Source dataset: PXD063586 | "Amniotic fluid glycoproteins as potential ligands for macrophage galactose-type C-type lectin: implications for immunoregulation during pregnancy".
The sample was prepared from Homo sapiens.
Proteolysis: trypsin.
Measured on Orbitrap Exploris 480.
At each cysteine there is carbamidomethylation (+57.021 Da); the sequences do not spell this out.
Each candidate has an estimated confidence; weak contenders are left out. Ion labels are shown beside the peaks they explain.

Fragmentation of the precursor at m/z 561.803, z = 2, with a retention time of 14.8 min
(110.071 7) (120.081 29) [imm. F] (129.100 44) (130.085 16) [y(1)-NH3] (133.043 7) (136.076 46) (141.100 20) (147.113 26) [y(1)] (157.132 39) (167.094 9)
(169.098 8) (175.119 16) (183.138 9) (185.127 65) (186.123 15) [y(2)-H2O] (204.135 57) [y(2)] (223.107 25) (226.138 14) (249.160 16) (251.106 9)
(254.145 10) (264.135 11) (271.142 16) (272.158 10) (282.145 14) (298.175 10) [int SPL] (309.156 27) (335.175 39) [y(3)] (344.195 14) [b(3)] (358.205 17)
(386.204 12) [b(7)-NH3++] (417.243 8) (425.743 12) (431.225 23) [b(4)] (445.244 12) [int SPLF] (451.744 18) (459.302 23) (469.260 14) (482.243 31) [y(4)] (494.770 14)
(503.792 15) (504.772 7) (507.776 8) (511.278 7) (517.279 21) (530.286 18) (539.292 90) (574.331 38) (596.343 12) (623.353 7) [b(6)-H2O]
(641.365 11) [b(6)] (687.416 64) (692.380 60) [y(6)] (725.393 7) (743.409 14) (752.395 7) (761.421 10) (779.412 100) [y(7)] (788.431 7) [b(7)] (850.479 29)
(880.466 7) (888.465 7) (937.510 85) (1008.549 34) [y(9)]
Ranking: {"NTKSPLFMGK": "99%"}
Elemental formula: C50H83N13O14S
Calculated mass: 1121.5903 Da
Share of listed intensity explained: 34%
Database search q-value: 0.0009
Measured neutral mass: 1121.591 Da
Stretches of unproven order: T2-K3, P5-L6